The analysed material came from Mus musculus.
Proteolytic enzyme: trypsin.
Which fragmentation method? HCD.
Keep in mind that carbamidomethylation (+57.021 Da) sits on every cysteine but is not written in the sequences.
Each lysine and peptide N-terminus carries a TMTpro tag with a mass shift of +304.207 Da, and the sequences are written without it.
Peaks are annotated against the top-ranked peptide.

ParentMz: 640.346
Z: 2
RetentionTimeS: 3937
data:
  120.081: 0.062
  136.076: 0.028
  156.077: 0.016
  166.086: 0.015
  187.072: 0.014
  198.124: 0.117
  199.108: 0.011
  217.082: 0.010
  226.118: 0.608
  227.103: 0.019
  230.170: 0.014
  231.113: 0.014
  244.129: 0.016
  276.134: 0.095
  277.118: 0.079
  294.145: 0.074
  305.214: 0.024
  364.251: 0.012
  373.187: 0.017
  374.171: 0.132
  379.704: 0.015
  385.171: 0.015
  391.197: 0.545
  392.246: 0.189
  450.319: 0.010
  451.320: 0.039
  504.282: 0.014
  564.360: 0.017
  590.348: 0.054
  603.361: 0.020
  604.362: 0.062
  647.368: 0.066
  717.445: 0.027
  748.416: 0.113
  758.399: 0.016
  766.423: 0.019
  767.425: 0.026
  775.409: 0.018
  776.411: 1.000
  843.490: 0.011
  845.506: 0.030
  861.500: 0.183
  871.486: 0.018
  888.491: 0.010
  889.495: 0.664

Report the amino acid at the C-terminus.
Phenylalanine, i.e. F.

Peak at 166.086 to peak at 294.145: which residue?
The gap equals 128.059 and corresponds to glutamine (Q), which has a residue mass of 128.059.

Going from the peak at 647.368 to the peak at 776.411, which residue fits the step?
The gap equals 129.043 and corresponds to glutamate (E), which has a residue mass of 129.043.

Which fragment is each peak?
y1 +F (166.086); y2 +Q (294.145); y3 +P (391.197); y4 +I (504.282); b1 +S (392.246); b3 +PT (590.348); b4 +G (647.368); b5 +E (776.411); b6 +I (889.495); y2-H2O (276.134); y2-NH3 (277.118); y3-H2O (373.187); y3-NH3 (374.171); b5-H2O (758.399); b6-H2O (871.486); a1 (364.251); a5 (748.416); a6 (861.500); internal-GE (187.072); internal-PQ-CO (198.124); internal-PT (199.108); internal-PQ (226.118); internal-PTGE (385.171); F immonium (120.081); whole tag (305.214)

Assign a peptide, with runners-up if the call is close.
1. SPTGEIPQF | 0.99

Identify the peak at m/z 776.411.
Peak m/z 776.411 -> b5: the first 5 residues (SPTGE), charge 1+.